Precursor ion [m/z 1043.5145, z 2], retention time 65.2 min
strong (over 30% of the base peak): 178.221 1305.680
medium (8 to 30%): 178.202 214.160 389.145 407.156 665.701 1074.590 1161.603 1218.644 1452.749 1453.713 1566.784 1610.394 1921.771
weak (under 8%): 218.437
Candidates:
1) EYNLNFSGSSTIQEVK[GG]R (0.90)
PTMs: a diglycine remnant of ubiquitin on K16
Error: +0.8 ppm
Bonds covered: 6 of 16
Protein match: FAS-associated factor 1 (FAF1, Q9UNN5)
Position in protein: 206-222
Precursor neutral mass: 2085.014 Da
Residues whose order the peaks leave open: E1-N3, G8-S9, S10-R17
Peaks accounted for: y8 at 1074.590 | y10 at 1218.644 | y11 at 1305.680 | y12 at 1452.749 | y13 at 1566.784 | b3 at 407.156 | b3-H2O at 389.145

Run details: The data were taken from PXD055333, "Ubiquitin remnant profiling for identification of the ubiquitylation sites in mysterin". Organism of origin: Homo sapiens. Recorded for this sample: strain: HEK293T; material: cells; genotype: mysterin RING finger mutant (H4014N) overexpression; extract: K-ε-GG ubiquitin remnant peptide enrichment. Digestion protease: trypsin. These are HCD spectra acquired on Orbitrap Fusion Lumos.